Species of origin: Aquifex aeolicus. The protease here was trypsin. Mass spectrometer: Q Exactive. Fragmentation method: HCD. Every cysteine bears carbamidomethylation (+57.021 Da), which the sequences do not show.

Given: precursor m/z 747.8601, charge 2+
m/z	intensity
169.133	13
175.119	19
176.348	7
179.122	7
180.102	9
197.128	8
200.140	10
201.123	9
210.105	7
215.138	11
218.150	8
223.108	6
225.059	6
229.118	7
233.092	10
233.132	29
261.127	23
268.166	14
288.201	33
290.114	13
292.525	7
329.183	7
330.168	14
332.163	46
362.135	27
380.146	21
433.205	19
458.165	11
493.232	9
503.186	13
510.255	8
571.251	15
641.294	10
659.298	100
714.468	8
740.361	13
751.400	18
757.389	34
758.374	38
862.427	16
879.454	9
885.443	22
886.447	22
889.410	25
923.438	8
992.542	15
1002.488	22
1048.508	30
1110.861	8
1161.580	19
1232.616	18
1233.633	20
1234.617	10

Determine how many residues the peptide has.
Peptide length = 13 residues.

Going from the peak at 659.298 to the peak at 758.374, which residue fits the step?
That is a gap of 99.076, so it matches valine (V) (residue mass 99.068).

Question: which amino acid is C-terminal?
Lysine, i.e. K.

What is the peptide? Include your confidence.
YSEILMVPEDGNK
Confidence: almost certain, 99%

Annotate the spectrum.
223.11 [a2], 233.09 [b2-H2O], 330.17 [SEI internal], 362.14 [b3-H2O], 380.15 [b3], 433.21 [y4], 493.23 [b4], 641.29 [y6-H2O], 659.30 [y6], 740.36 [y7-H2O], 758.37 [y7], 889.41 [y8], 1002.49 [y9]

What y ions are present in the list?
y4, y6, y7, y8 and y9.

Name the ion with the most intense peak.
m/z 659.298: y6, the last 6 residues (PEDGNK), charge 1+.